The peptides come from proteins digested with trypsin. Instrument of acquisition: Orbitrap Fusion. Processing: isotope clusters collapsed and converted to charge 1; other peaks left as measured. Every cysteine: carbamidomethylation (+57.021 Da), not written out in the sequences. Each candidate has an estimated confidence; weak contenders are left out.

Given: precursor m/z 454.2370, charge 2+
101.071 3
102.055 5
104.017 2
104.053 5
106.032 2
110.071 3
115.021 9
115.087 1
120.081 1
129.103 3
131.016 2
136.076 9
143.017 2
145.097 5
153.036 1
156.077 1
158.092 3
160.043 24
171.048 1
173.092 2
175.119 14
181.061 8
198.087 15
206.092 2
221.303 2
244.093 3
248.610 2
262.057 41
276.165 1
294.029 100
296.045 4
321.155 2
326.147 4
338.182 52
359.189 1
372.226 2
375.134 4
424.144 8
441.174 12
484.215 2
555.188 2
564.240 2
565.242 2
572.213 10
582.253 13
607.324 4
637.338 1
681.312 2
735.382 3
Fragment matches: 175.119 is y1, 276.165 is y2, 607.324 is y5, 735.382 is y6, 173.092 is b2, 158.092 is y1-NH3, 372.226 is y3-NH3, 359.189 is y6-H2O++, 145.097 is a2, 101.071 is Imm-Q, 104.053 is Imm-M
Plausible peptides:
1) TAQSMLTR | strong, 90%
Modified residues: none | Formula: C36H66N12O13S | Share of listed intensity explained: 10% | Bond coverage: 4 of 7 | Order taken from the database: T1-A2, S4-L6